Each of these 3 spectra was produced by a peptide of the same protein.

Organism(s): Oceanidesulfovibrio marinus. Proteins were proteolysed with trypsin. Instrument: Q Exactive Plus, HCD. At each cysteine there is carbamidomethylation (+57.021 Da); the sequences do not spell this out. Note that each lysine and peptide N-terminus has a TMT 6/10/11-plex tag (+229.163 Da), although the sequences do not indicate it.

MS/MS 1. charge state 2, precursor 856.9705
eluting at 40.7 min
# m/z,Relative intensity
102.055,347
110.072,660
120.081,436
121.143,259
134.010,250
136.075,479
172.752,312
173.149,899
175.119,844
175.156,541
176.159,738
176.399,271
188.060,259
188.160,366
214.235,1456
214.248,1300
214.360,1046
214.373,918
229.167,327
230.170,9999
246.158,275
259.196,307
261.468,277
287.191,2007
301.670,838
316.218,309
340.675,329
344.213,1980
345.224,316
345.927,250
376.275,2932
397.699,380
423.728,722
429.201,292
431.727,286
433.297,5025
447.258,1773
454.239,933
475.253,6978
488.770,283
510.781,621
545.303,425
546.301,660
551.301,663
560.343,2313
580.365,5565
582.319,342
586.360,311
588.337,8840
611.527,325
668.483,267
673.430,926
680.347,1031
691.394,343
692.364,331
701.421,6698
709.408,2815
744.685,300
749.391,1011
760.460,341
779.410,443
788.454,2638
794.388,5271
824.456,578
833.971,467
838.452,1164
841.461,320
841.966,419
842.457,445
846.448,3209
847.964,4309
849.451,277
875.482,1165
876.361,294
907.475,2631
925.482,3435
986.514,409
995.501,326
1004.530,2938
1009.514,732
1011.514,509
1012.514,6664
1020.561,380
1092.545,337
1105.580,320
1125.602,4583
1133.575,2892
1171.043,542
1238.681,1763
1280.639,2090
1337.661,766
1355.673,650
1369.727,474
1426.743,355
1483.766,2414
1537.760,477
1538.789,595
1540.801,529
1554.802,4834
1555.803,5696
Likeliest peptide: GGMILSSEEFGK
Probability: 0.99
Assignments: y1 +K = 376.28, y2 +G = 433.30, y3 +F = 580.37, y4 +E = 709.41, y5 +E = 838.45, y6 +S = 925.48, y7 +S = 1012.51, y8 +L = 1125.60, y9 +I = 1238.68, y10 +M = 1369.73, y11 +G = 1426.74, b1 +G = 287.19, b2 +G = 344.21, b3 +M = 475.25, b4 +I = 588.34, b5 +L = 701.42, b6 +S = 788.45, b7 +S = 875.48, b8 +E = 1004.53, b9 +E = 1133.58, b10 +F = 1280.64, b11 +G = 1337.66, y4-H2O = 691.39, y6-H2O = 907.48, y6-H2O++ = 454.24, b8-H2O = 986.51, a1 = 259.20, a2 = 316.22, a3 = 447.26, a4 = 560.34, a5 = 673.43, a6 = 760.46, a9 = 1105.58, precursor-H2O++ = 847.96, immonium E = 102.06, immonium F = 120.08, whole tag = 230.17
Likely also present: GTYENLIAAAEGEHHENTTM[Oxidation]YPGFAEVAR/4 at m/z 856.66, with y1 = 175.12, y2 = 246.16, y3 = 345.22, y5 = 545.30, b3 = 551.30, b4 = 680.35, y7 = 749.39, b5 = 794.39, y8 = 846.45, y9 = 1009.51, b7 = 1020.56

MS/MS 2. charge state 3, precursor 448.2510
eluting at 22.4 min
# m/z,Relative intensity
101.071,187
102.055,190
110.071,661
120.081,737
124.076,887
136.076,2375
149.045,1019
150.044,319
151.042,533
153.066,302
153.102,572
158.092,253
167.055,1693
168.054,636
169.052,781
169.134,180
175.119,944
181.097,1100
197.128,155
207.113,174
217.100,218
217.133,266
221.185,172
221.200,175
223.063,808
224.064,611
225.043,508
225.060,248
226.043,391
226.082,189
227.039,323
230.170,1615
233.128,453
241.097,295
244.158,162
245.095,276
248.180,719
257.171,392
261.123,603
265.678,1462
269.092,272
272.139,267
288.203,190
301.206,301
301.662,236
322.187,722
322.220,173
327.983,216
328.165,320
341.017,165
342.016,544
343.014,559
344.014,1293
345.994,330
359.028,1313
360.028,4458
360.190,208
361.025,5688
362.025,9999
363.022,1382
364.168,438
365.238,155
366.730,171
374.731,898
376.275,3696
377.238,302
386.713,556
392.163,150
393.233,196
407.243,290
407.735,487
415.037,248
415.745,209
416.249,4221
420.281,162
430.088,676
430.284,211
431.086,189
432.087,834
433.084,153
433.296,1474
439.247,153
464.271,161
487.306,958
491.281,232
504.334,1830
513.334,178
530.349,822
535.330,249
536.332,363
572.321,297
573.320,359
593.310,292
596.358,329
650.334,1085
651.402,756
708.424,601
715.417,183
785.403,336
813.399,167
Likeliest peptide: YAEGYPGK
Probability: 0.99
Assignments: y1 +K = 376.28, y2 +G = 433.30, y3 +P = 530.35, y3++ = 265.68, b1 +Y = 393.23, b2 +A = 464.27, b3 +E = 593.31, b4 +G = 650.33, b5 +Y = 813.40, a1 = 365.24, a5 = 785.40, immonium E = 102.06, immonium Y = 136.08, whole tag = 230.17

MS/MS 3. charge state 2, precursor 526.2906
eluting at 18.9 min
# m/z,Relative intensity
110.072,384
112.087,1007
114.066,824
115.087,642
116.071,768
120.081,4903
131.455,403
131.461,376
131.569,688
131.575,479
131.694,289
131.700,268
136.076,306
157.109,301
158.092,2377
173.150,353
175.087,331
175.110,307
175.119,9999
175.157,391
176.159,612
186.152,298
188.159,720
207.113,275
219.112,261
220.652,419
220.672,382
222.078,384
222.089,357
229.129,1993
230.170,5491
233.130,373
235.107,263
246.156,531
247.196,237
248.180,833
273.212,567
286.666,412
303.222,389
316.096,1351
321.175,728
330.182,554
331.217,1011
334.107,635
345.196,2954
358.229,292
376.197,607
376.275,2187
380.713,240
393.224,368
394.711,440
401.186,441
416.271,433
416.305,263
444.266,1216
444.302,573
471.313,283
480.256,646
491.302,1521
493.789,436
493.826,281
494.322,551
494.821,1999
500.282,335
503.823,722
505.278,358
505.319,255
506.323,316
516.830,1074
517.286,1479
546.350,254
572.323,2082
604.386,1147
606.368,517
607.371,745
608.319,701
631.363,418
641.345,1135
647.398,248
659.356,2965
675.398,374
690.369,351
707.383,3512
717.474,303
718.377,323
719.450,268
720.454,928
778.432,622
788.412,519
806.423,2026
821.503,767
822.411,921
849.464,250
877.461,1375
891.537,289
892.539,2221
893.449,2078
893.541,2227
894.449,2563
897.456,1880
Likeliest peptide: DVQSFAR
Probability: 0.99
Assignments: y1 +R = 175.12, y2 +A = 246.16, y3 +F = 393.22, y4 +S = 480.26, y5 +Q = 608.32, y6 +V = 707.38, b1 +D = 345.20, b2 +V = 444.27, b3 +Q = 572.32, b4 +S = 659.36, b5 +F = 806.42, b6 +A = 877.46, y1-H2O = 157.11, y1-NH3 = 158.09, y2-NH3 = 229.13, y3-NH3 = 376.20, b4-H2O = 641.35, b5-H2O = 788.41, a2 = 416.27, a4 = 631.36, a5 = 778.43, a6 = 849.46, precursor-H2O++ = 517.29, internal-SF-CO = 207.11, internal-FA = 219.11, internal-SF = 235.11, immonium R-NH3 = 112.09, immonium F = 120.08, whole tag = 230.17

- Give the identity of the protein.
  Serine hydroxymethyltransferase (glyA, A0ABX6NE86).

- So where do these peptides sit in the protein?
  YAEGYPGK (51-58), GGMILSSEEFGK (233-244), DVQSFAR (399-405).

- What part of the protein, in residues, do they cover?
  Coverage: 27 of 412 residues, 7%.